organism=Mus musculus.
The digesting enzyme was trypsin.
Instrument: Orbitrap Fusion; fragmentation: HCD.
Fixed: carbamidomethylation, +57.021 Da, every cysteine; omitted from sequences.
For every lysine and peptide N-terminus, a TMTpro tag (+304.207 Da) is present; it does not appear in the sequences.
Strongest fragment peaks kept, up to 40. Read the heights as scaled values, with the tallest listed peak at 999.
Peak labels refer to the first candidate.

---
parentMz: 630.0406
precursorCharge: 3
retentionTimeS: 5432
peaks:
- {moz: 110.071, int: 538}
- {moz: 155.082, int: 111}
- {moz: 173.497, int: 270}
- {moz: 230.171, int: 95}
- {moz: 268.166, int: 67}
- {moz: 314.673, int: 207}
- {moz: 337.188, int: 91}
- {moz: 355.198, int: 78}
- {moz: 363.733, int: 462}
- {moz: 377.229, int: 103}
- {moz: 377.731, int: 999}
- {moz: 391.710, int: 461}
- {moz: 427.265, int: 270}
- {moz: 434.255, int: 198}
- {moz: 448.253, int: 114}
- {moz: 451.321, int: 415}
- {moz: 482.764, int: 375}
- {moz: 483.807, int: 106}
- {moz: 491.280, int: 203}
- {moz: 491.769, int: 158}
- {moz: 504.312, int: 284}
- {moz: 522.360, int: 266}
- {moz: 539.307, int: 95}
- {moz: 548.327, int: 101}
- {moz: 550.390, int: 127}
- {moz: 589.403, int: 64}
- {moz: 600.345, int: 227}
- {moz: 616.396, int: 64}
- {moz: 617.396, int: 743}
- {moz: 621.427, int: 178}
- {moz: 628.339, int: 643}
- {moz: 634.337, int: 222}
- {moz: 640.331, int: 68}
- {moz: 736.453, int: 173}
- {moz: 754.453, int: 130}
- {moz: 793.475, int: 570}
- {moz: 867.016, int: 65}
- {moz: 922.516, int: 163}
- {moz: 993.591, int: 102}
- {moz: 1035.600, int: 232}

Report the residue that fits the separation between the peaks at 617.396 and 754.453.
That is a gap of 137.057, so it matches histidine (H) (residue mass 137.059).

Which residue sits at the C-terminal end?
Lysine, i.e. K.

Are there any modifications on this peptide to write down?
Modifications to report: none.

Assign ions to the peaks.
y1 = 451.321; y2 = 550.390; y4 = 736.453; y5 = 793.475; y6 = 922.516; y7 = 1035.600; b2 = 504.312; b3 = 617.396; b4 = 754.453; b4++ = 377.731; b5++ = 427.265; b6++ = 483.807; b7++ = 548.327; a3 = 589.403; H immonium = 110.071

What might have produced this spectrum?
1. AQIHVLEGGEVK: near certain

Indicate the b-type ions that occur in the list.
b2, b3, b4, b5, b6 and b7.

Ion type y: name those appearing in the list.
y1, y2, y4, y5, y6 and y7.

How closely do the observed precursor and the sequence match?
The m/z should be 630.0431 in theory, so the error is -4.0 ppm.

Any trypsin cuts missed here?
None were missed.